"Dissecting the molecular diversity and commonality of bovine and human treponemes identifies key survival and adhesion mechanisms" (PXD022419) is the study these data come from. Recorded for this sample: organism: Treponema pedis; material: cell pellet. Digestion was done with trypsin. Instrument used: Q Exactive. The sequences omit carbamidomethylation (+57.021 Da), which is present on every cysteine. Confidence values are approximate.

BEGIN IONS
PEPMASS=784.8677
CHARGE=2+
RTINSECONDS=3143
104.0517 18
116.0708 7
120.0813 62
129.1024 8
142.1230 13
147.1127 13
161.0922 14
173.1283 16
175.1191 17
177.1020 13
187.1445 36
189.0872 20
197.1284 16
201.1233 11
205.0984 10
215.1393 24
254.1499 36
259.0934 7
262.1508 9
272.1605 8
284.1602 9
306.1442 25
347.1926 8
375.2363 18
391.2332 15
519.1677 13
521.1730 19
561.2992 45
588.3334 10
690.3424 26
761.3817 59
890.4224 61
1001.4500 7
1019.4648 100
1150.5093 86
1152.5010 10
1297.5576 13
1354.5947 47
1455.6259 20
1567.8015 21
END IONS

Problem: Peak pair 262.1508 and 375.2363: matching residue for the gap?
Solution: It works out to 113.0855, which fits leucine or isoleucine (L/I) (residue mass 113.0841).

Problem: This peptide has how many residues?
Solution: Number of residues: 14.

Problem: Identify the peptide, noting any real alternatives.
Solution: ITGFMEEAEGELSR [99%]

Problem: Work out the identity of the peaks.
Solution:
104.0517,imm(M)
120.0813,imm(F)
173.1283,int. LS-CO
175.1191,y1
177.1020,int. GF-CO
187.1445,a2
197.1284,b2-H2O
201.1233,int. LS
205.0984,int. GF
215.1393,b2
254.1499,b3-H2O
259.0934,int. EE
262.1508,y2
272.1605,b3
306.1442,int. TGF
375.2363,y3
561.2992,y5
690.3424,y6
761.3817,y7
890.4224,y8
1001.4500,y9-H2O
1019.4648,y9
1150.5093,y10
1354.5947,y12

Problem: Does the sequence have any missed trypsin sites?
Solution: No, none.

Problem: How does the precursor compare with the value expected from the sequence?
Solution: Compared with the calculated m/z (784.8667), the error amounts to +1.3 ppm.

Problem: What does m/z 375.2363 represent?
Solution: Ion: y3. m/z: 375.2363. Corresponds to the last 3 residues (LSR), charge 1+.